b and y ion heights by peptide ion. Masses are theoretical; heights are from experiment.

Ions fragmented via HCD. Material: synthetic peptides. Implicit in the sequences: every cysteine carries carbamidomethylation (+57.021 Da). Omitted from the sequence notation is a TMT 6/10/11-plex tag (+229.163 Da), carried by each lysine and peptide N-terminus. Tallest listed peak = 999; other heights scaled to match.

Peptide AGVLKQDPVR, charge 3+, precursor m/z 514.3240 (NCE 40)
175.119: 500 <y1>
274.187: 20 <y2>
301.207: 60 <b1>
358.229: 80 <b2>
371.240: 999 <y3>
457.297: 160 <b3>
464.323: 130 <b5^2>
528.352: 70 <b6^2>
570.381: 70 <b4>
585.866: 669 <b7^2>
614.326: 10 <y5>
620.882: 30 <y9^2>
634.392: 20 <b8^2>
683.927: 40 <b9^2>

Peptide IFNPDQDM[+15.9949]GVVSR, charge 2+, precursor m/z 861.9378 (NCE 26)
175.119: 190 <y1>
262.151: 80 <y2>
343.254: 849 <b1>
361.219: 70 <y3>
460.288: 20 <y4>
490.323: 440 <b2>
517.309: 80 <y5>
560.259: 50 <y10^2>
604.366: 769 <b3>
664.345: 659 <y6>
701.418: 50 <b4>
779.372: 40 <y7>
816.445: 999 <b5>
907.430: 539 <y8>
944.504: 80 <b6>
1022.457: 20 <y9>
1059.531: 819 <b7>
1119.510: 400 <y10>
1206.566: 30 <b8>
1233.553: 170 <y11>
1263.588: 20 <b9>
1362.656: 70 <b10>
1380.621: 340 <y12>
1461.724: 50 <b11>
1548.757: 30 <b12>

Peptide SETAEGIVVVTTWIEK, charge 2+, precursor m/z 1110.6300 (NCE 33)
317.202: 210 <b1>
376.276: 989 <y1>
446.245: 500 <b2>
505.318: 759 <y2>
547.292: 380 <b3>
618.330: 300 <b4>
618.402: 380 <y3>
747.372: 849 <b5>
804.394: 450 <b6>
905.529: 330 <y5>
917.478: 999 <b7>
1006.577: 629 <y6>
1016.546: 869 <b8>
1105.646: 539 <y7>
1115.615: 699 <b9>
1204.714: 410 <y8>
1214.683: 400 <b10>
1303.782: 360 <y9>
1315.731: 110 <b11>
1473.888: 170 <y11>
1602.930: 40 <y12>
1673.968: 30 <y13>
1775.015: 30 <y14>

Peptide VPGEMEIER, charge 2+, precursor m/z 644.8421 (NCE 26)
175.119: 200 <y1>
329.239: 929 <b1>
417.246: 100 <y3>
480.726: 50 <y8^2>
612.355: 90 <b4>
677.329: 80 <y5>
743.396: 30 <b5>
863.393: 20 <y7>
872.439: 160 <b6>
960.445: 999 <y8>
985.523: 50 <b7>
1114.565: 110 <b8>